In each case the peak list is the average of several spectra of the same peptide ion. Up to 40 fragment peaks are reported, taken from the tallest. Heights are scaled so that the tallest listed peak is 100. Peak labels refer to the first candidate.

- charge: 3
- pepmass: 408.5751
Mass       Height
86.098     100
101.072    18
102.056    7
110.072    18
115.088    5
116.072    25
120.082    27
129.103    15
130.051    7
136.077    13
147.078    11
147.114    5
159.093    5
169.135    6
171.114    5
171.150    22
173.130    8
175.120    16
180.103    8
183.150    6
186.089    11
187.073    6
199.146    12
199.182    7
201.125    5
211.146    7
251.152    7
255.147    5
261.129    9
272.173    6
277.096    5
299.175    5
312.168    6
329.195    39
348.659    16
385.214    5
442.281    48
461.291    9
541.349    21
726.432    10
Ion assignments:
86.098 → immonium L/I
101.072 → immonium Q
171.114 → int(LG)
171.150 → a2
175.120 → y1
186.089 → int(GQ)
187.073 → int(GQ(deam))
199.146 → b2
255.147 → y2-NH3
272.173 → y2
299.175 → int(LGQ)
312.168 → y3-NH3
329.195 → y3
385.214 → b4
442.281 → y4
541.349 → y5
726.432 → y7
Putative IDs: {"VVGQ(deam)LGQVLGPR": "98%"}
Mods: deamidation on Q4; Formula: C54H94N16O16; Bonds covered: 8 of 11; From protein: Large ribosomal subunit protein uL1 (rplA, P0A7L0); Location: 123-134; Protein's organism: Escherichia coli; Order not shown by the fragments: G3-Q4, G6-Q7

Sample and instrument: Sampled organism(s): Escherichia coli. Ion dissociation was performed by HCD.